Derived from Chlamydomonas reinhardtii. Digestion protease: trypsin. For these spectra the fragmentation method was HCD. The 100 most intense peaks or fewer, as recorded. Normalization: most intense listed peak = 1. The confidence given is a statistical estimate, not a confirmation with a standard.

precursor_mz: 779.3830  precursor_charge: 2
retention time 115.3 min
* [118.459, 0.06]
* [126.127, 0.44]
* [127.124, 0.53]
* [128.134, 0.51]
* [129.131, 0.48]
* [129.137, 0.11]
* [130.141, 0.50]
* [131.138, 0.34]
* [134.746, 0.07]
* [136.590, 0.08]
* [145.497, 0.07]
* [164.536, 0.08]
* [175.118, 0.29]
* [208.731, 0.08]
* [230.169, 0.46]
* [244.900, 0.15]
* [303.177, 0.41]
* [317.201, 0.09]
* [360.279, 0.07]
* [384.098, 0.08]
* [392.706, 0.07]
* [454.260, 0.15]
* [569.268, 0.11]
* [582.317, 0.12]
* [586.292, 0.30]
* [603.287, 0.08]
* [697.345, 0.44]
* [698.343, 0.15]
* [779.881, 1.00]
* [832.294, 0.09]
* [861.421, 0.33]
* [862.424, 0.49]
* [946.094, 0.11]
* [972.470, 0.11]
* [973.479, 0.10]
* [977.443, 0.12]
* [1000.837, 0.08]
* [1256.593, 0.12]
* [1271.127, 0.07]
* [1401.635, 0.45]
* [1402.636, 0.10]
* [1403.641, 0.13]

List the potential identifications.
[TMT6plex]-SHQDFQPGEQR (confidence 99%)

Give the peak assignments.
126.127 tag reporter | 127.124 tag reporter | 128.134 tag reporter | 129.131 tag reporter | 129.137 tag reporter | 130.141 tag reporter | 131.138 tag reporter | 175.118 y1 | 230.169 intact tag | 303.177 y2 | 317.201 b1 | 454.260 b2 | 569.268 y5-17 | 582.317 b3 | 586.292 y5 | 697.345 b4 | 698.343 b4 iso1 | 861.421 y7 | 972.470 b6 | 973.479 b6 iso1

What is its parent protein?
EFHB C-terminal EF-hand domain-containing protein (CHLRE_18g749947v5, A0A2K3CNK8), residues 169 to 179.

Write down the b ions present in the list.
b1, b2, b3, b4 and b6.

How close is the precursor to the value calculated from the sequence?
The mass error is -1.3 ppm, as the calculated m/z is 779.3840.

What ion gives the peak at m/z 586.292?
That's y5 at m/z 586.292, in other words the last 5 residues (PGEQR), charge 1+.